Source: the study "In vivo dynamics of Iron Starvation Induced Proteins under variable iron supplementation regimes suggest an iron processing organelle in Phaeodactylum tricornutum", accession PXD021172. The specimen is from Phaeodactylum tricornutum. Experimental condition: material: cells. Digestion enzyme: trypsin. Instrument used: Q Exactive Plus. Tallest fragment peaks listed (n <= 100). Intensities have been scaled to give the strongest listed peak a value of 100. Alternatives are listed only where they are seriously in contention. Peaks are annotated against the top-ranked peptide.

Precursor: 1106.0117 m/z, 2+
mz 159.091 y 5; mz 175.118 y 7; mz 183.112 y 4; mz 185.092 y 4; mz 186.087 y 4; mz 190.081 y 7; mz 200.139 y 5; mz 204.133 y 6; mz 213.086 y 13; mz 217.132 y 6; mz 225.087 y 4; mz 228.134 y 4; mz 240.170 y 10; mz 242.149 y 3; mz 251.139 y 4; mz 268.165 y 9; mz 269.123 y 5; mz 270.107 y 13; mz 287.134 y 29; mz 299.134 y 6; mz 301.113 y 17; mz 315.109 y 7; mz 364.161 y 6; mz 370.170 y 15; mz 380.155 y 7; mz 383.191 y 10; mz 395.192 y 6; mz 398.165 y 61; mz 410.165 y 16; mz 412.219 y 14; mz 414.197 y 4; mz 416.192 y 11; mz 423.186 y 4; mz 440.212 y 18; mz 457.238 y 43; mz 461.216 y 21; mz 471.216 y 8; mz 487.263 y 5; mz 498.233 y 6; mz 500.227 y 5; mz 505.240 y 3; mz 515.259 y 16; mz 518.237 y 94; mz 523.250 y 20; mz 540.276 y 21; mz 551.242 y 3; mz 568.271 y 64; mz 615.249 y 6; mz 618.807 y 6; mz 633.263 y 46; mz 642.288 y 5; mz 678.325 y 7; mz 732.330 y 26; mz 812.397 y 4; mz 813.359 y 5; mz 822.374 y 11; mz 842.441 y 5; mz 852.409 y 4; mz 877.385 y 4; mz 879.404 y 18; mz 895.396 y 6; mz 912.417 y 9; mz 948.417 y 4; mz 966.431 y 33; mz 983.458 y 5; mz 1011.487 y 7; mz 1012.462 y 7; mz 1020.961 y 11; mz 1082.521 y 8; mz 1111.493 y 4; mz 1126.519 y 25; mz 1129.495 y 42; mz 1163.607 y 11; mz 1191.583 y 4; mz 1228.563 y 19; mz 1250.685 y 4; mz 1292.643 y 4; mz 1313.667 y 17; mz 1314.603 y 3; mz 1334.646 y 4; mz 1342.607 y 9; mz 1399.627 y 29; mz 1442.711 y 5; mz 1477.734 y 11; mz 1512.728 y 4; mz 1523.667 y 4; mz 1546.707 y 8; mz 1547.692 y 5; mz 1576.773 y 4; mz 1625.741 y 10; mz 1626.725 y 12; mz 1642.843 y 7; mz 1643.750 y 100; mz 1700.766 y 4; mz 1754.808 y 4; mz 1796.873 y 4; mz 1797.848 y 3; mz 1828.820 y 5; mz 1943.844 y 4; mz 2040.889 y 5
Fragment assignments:
m/z 1643.750: y(15)
m/z 518.237: y(5)
m/z 568.271: b(5)
m/z 398.165: internal-PDGQ
m/z 633.263: y(6)
m/z 1129.495: y(10)
m/z 966.431: y(9)
m/z 1399.627: y(13)
m/z 732.330: y(7)
m/z 461.216: y(4)
m/z 540.276: a(5)
m/z 1228.563: y(11)
m/z 879.404: y(8)
m/z 440.212: b(4)
m/z 301.113: internal-DGQ
m/z 515.259: internal-PFGNV
m/z 412.219: a(4)
m/z 270.107: internal-PDG
m/z 213.086: internal-PD
m/z 1626.725: y(15)-NH3
m/z 416.192: internal-PFGN
m/z 1020.961: y(19)²⁺
m/z 822.374: y(15)²⁺
m/z 240.170: a(2)
m/z 1625.741: y(15)-H2O
m/z 383.191: b(3)
m/z 268.165: b(2)
m/z 1342.607: y(12)
m/z 1546.707: y(14)
m/z 1082.521: b(10)
m/z 678.325: internal-PFGNVY
m/z 315.109: internal-GPC[Carbamidomethyl]
m/z 615.249: y(6)-H2O
m/z 204.133: y(2)
m/z 364.161: y(3)
m/z 1828.820: y(17)
m/z 983.458: b(9)
m/z 642.288: internal-PDGQPF
m/z 2040.889: y(19)
m/z 1943.844: y(18)
m/z 186.087: internal-GQ
m/z 1111.493: y(10)-H2O
m/z 185.092: internal-PD-CO
m/z 948.417: y(9)-H2O
m/z 812.397: b(7)
m/z 1314.603: b(12)-H2O
m/z 551.242: b(5)-NH3
Assignment: [Carbamidomethyl]-LPDGQPFGNVYSFVDGPC[Carbamidomethyl]GK [0.85]; else anything else [0.15]
Error: -0.6 ppm
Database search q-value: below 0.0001
Protein: CREG-like beta-barrel domain-containing protein (PTTT1_LOCUS20272, A0A8J9T292)
Observed mass: 2210.009 Da